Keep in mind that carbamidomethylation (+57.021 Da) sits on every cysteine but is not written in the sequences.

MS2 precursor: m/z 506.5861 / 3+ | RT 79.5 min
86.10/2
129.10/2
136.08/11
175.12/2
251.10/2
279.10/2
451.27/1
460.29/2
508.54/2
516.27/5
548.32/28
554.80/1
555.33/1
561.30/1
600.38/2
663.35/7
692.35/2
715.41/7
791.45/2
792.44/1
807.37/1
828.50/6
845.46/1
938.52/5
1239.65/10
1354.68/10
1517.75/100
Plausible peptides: {"YDMGLFKDPYLR": "very strong, 99%"}
Molecular formula: C71H104N16O19S | Mass error: -1.3 ppm | Cleavages seen: 9 of 11 | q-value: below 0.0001 | Observed mass: 1516.736 Da
Peaks accounted for:
  175.12 y1
  451.27 y3
  548.32 y4
  663.35 y5
  791.45 y6
  938.52 y7
  554.80 y9++
  1239.65 y10
  1354.68 y11
  279.10 b2
  251.10 a2
  1517.75 p
  86.10 imm. L/I
  136.08 imm. Y

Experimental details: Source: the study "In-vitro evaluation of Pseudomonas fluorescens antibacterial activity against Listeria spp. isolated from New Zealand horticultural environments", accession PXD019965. Sample origin: Pseudomonas fluorescens. Cultures grown 24 h in BHI broth, pelleted; whole-cell lysates urea-denatured, cysteines alkylated with iodoacetamide, trypsin digested; nanoLC-MS/MS on TripleTOF 6600 with information-dependent acquisition, ProteinPilot search against UniProt P. fluorescens. Recorded for this sample: material: cells; medium: BHI broth; time: 24 h growth; extract: whole-cell lysate, tryptic digest. The peptides result from digestion with trypsin. MS instrument: TripleTOF 6600.